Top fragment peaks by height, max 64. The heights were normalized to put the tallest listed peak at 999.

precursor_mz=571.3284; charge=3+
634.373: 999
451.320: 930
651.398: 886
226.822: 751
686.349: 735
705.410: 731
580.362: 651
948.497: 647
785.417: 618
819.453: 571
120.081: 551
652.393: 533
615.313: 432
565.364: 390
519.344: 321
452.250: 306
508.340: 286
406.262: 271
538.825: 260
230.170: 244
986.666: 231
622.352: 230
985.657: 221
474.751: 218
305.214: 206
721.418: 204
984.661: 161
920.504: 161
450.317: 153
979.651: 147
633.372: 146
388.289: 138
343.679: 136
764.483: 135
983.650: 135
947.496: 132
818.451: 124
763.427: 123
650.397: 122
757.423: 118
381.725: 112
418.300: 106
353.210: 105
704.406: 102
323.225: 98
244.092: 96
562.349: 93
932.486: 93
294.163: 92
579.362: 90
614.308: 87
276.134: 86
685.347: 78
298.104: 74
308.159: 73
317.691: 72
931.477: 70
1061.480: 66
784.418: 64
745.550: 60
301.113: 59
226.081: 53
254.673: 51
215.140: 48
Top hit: (+304.21)-TIDANELAEK(+304.21)
ID confidence: confident, 99%
Competing matches: nothing close
PTMs: a TMTpro tag on the N-terminus and a TMTpro tag on K10
Chemical formula: C62[13C]14H128N14[15N]4O25
Theoretical neutral mass: 1710.9649 Da
Precursor mass error: -0.9 ppm
From protein: Polysialic acid capsule expression protein (kpsF, Q6MPN9)
Protein's organism: Bdellovibrio bacteriovorus
Neutral mass: 1710.963 Da
Order taken from the database: none
Ions assigned: 451.320 y1 +K(+304.21) | 580.362 y2 +E | 651.398 y3 +A | 764.483 y4 +L | 406.262 b1 +(+304.21)-T | 519.344 b2 +I | 634.373 b3 +D | 705.410 b4 +A | 819.453 b5 +N | 948.497 b6 +E | 562.349 y2-H2O | 317.691 y3-NH3²⁺ | 931.477 b6-NH3 | 920.504 a6 | 301.113 internal-DAN | 305.214 cleaved tag

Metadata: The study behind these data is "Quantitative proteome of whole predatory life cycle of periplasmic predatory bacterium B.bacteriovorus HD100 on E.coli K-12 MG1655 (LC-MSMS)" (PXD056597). Source organism: Bdellovibrio bacteriovorus HD100. Recorded for this sample: strain: HD100 and K-12 MG1655; material: cell pellet; genotype: wild type; medium: Ca/HEPES buffer. Protease used: trypsin. The peptides were measured on Orbitrap Fusion Lumos.